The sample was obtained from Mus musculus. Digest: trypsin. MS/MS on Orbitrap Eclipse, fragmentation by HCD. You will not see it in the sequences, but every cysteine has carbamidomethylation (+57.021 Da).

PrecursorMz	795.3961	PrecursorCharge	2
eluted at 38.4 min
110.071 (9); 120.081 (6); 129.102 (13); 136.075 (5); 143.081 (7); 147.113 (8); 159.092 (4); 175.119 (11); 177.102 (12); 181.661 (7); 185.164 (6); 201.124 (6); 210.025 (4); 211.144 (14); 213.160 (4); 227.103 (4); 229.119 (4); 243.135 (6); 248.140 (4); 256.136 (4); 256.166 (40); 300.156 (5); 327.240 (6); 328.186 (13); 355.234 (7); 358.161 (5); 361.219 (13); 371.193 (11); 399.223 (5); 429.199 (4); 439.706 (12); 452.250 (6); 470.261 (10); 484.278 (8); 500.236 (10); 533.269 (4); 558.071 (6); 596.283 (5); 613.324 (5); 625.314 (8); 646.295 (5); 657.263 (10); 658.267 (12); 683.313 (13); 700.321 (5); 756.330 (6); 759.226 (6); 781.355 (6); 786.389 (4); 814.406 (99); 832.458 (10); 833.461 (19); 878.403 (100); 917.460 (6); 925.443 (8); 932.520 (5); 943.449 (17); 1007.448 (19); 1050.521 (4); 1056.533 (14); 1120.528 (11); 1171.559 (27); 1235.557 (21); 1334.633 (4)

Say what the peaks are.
{"175.119": "y1", "361.219": "y3", "781.355": "y7", "878.403": "y8", "439.706": "y8(2+)", "1007.448": "y9", "1120.528": "y10", "1235.557": "y11", "1334.633": "y12", "143.081": "b2", "256.166": "b3", "355.234": "b4", "470.261": "b5", "814.406": "y8-CH4SO", "943.449": "y9-CH4SO", "1056.533": "y10-CH4SO", "1171.559": "y11-CH4SO", "452.250": "b5-H2O", "327.240": "a4", "786.389": "precursor-H2O(2+)", "328.186": "internal-LVD", "358.161": "internal-DLE", "399.223": "internal-ALVD"}

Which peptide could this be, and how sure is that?
  AALVDLEPGTM(+15.99)DSVR | secure

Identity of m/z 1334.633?
m/z 1334.633 corresponds to y12, i.e. the last 12 residues (VDLEPGTMDSVR), charge 1+.

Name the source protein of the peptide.
Tubulin beta-6 chain (Tubb6, Q922F4), residues 63 to 77.

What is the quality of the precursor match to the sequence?
Against the calculated m/z of 795.3956, the error is +0.6 ppm.